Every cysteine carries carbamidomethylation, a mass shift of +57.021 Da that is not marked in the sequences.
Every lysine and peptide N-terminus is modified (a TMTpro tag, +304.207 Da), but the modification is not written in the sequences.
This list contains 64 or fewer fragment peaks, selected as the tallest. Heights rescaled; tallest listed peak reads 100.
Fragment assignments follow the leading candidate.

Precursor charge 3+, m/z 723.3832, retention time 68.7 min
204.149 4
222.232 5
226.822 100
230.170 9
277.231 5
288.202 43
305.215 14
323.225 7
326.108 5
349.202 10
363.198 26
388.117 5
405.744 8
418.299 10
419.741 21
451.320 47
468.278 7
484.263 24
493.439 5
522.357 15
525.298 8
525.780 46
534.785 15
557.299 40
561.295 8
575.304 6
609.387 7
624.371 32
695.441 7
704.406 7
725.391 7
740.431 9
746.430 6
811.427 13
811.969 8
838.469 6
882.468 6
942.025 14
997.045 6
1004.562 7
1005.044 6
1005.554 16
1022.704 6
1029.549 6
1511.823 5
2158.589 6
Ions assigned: tag ion at 305.215, y3(2+) at 349.202, b4(2+) at 363.198, b5(2+) at 419.741, y1 at 451.320, b6(2+) at 484.263, b7-18(2+) at 525.780, b7(2+) at 534.785, b2 at 557.299, b8-18(2+) at 561.295, b4 at 725.391, y4 at 811.427, b5 at 838.469, y5 at 882.468, y6 at 1029.549
Peptide call: DHPAIETAFANS[+27.9949]MK
Reliability: highly likely, 85%
Other possibilities: none in contention
Mods: formylation on S12
Molecular formula: C83[13C]14H152N20[15N]4O29S
Precursor error: +2.3 ppm
Intensity explained: 43%
Bond coverage: 10 of 13
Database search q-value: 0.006
Taxon: Bdellovibrio bacteriovorus

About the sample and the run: Protease used: trypsin. Acquisition was done on Orbitrap Fusion Lumos.